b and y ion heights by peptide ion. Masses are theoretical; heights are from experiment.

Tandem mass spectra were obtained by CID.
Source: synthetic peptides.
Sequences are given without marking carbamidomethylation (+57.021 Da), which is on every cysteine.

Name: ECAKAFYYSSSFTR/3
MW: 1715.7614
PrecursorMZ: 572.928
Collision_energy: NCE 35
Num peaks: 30
175.119 3 y1
255.637 1 y4++
276.167 4 y2
290.081 4 b2
299.153 3 y5++
342.669 17 y6++
354.163 2 b6++
361.118 1 b3
423.235 16 y3
424.201 11 y7++
435.694 2 b7++
489.213 2 b4
505.733 5 y8++
510.267 27 y4
517.226 12 b8++
560.742 100 b9++
579.267 2 y9++
597.299 33 y5
604.258 3 b10++
614.785 2 y10++
678.833 5 y11++
684.331 47 y6
707.318 3 b6
714.351 9 y12++
721.308 3 b12++
771.832 2 b13++
794.367 2 y13++
847.394 12 y7
870.381 6 b7
1033.445 2 b8

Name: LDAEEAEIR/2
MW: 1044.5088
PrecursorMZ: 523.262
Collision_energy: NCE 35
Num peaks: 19
175.119 44 y1
229.118 44 b2
244.645 19 y4++
288.203 31 y2
300.155 31 b3
373.688 25 y6++
409.206 44 y7++
417.246 50 y3
429.198 69 b4
466.720 19 y8++
488.283 100 y4
558.241 25 b5
617.325 88 y5
629.278 31 b6
746.368 44 y6
758.320 19 b7
817.405 100 y7
871.404 31 b8
932.432 19 y8

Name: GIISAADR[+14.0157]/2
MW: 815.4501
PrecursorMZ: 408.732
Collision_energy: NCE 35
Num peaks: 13
171.113 22 b2
189.135 2 y1
284.197 47 b3
304.162 8 y2
323.680 84 y6++
371.229 22 b4
375.199 51 y3
442.266 23 b5
446.236 30 y4
513.303 6 b6
533.268 100 y5
628.330 3 b7
646.352 66 y6

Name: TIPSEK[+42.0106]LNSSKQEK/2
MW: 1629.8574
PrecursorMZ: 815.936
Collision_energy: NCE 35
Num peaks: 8
532.309 1 y4
619.341 1 y5
708.870 100 y12++
820.416 1 y7
933.500 2 y8
1103.605 2 y9
1416.733 5 y12
1484.759 1 b13

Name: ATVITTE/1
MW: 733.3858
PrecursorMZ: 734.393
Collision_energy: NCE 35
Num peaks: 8
249.108 9 y2
272.160 14 b3
350.156 21 y3
385.245 77 b4
463.240 39 y4
486.292 100 b5
562.308 21 y5
587.340 86 b6

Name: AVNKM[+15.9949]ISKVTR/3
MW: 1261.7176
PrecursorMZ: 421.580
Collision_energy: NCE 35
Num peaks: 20
171.113 7 b2
175.119 2 y1
252.169 1 y4++
276.167 3 y2
295.685 3 y5++
352.227 1 y6++
375.235 14 y3
380.705 2 b7++
425.744 3 y7++
489.792 8 y8++
494.286 1 b9++
503.330 8 y4
546.813 100 y9++
560.286 1 b5
590.362 6 y5
596.348 2 y10++
673.370 2 b6
703.446 2 y6
760.402 1 b7
850.482 2 y7

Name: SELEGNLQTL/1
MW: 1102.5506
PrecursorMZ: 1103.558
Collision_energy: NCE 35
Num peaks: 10
459.209 4 b4
474.292 1 y4
588.335 3 y5
630.273 17 b6
645.357 18 y6
743.357 91 b7
774.399 24 y7
871.416 56 b8
887.483 48 y8
972.463 100 b9

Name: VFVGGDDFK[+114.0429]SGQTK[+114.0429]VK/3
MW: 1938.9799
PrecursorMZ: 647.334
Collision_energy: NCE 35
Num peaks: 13
247.144 8 b2
346.213 2 b3
552.312 1 y8++
589.367 2 y4
625.846 2 y9++
683.360 1 y10++
740.873 2 y11++
769.384 5 y12++
774.447 2 y6
797.895 47 y13++
847.910 100 b14++
861.479 2 y7
920.963 6 y15++